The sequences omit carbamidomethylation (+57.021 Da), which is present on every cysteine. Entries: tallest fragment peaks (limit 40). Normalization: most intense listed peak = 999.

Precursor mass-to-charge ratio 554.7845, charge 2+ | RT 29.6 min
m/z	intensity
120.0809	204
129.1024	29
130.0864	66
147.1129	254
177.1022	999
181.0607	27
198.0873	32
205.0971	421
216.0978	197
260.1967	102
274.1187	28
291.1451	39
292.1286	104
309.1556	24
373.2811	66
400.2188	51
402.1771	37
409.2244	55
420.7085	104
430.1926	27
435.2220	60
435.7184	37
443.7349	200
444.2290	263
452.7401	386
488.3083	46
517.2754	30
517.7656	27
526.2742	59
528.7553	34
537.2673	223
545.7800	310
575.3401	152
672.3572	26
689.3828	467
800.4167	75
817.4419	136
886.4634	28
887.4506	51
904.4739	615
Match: GFSQNSDLIK - very high
Modifications: none; Calculated mass: 1107.5560 Da; Mass error: -1.4 ppm; Share of listed intensity explained: 90%; Precursor neutral mass: 1107.554 Da
What each peak is:
147.1129	y1 +K
260.1967	y2 +I
373.2811	y3 +L
488.3083	y4 +D
575.3401	y5 +S
689.3828	y6 +N
817.4419	y7 +Q
409.2244	y7(2+)
904.4739	y8 +S
452.7401	y8(2+)
526.2742	y9(2+) +F
205.0971	b2 +GF
292.1286	b3 +S
129.1024	y1-H2O
130.0864	y1-NH3
672.3572	y6-NH3
800.4167	y7-NH3
400.2188	y7-H2O(2+)
886.4634	y8-H2O
887.4506	y8-NH3
443.7349	y8-H2O(2+)
444.2290	y8-NH3(2+)
517.7656	y9-NH3(2+)
274.1187	b3-H2O
402.1771	b4-H2O
177.1022	a2
545.7800	p-H2O(2+)
198.0873	internal SQ-H2O
216.0978	internal SQ
430.1926	internal NSDL
120.0809	imm(F)

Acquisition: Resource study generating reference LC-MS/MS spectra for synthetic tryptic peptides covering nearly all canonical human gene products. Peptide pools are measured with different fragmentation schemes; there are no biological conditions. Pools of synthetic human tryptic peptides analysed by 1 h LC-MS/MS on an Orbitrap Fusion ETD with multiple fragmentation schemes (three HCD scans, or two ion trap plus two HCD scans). Recorded for this sample: run type: standard. Fragmentation was done with HCD. The sample consists of synthetic peptides.